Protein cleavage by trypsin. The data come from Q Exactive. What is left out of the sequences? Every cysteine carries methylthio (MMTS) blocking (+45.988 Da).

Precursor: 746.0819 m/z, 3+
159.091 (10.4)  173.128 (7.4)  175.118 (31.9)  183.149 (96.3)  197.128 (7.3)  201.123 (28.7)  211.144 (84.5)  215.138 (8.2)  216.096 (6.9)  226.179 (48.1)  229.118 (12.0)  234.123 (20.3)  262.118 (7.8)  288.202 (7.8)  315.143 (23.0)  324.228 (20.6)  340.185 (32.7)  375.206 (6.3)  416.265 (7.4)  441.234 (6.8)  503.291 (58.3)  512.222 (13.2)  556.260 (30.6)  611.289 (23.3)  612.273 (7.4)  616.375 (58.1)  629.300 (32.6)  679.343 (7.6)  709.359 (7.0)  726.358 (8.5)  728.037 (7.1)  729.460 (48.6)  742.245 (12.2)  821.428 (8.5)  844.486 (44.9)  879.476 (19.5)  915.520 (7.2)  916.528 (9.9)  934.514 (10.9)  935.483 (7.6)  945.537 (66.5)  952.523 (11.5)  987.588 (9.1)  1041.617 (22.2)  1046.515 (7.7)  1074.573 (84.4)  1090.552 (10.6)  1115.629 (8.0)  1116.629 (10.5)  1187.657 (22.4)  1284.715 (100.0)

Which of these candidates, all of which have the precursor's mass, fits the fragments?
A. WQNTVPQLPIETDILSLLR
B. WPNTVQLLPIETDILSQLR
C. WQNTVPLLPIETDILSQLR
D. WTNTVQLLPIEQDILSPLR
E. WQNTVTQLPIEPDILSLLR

Final answer: C, WQNTVPLLPIETDILSQLR. Match counts for b and y ions: 5 for A, 13 for B, 15 for C, 2 for D and 4 for E.

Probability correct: 99%
Fragment assignments:
W immonium: 159.091
TV-CO internal: 173.128
y1: 175.118
PL-CO internal: 183.149
VP internal: 197.128
TV internal: 201.123
PL internal: 211.144
NT internal: 216.096
DI internal: 229.118
y2: 288.202
b2: 315.143
PLL internal: 324.228
PIE internal: 340.185
y3: 416.265
PIET internal: 441.234
y4: 503.291
b4-H2O: 512.222
PIETD internal: 556.260
b5-H2O: 611.289
b5-NH3: 612.273
y5: 616.375
b5: 629.300
b6: 726.358
y6: 729.460
b7-H2O: 821.428
y7: 844.486
b8-H2O: 934.514
b8-NH3: 935.483
y8: 945.537
b8: 952.523
y9: 1074.573
y10: 1187.657
y11: 1284.715